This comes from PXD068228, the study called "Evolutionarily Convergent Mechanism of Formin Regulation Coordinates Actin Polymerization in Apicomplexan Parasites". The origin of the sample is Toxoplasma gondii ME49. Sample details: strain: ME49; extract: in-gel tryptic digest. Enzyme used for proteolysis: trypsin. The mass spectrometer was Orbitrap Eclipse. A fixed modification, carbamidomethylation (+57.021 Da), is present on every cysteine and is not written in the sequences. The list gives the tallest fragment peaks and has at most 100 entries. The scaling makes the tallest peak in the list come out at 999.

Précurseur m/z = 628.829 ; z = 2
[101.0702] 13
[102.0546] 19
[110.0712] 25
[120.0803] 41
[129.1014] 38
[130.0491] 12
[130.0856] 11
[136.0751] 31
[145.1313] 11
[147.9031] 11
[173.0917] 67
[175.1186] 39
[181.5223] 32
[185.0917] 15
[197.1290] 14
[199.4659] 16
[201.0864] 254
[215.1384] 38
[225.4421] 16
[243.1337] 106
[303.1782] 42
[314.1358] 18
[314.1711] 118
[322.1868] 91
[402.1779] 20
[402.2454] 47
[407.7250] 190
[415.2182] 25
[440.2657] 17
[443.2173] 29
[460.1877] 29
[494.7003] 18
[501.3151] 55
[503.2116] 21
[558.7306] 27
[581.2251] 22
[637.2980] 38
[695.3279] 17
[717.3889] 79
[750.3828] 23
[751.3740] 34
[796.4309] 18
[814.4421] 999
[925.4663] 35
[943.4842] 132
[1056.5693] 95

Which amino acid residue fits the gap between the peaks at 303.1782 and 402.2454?
A gap of 99.0672 fits valine (V), residue mass 99.0684.

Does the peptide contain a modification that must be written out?
Nope.

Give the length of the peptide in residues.
12 residues in total.

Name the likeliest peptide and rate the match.
AELEPSEVVAGR, probability 0.99

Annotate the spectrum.
y1 at 175.1186; y3 at 303.1782; y4 at 402.2454; y5 at 501.3151; y7 at 717.3889; y8 at 814.4421; y8^2 at 407.7250; y9 at 943.4842; y10 at 1056.5693; b2 at 201.0864; b3 at 314.1711; b4 at 443.2173; y8-18 at 796.4309; y9-18 at 925.4663; a2 at 173.0917; a4 at 415.2182; internal-PS at 185.0917; internal-EL-28 at 215.1384; internal-EL at 243.1337; internal-EPS at 314.1358; imm(E) at 102.0546

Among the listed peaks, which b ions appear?
b2, b3 and b4.

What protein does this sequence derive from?
Uncharacterized protein (TGME49_294970, A0A125YSB8), residues 547 to 558.

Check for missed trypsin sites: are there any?
None were missed.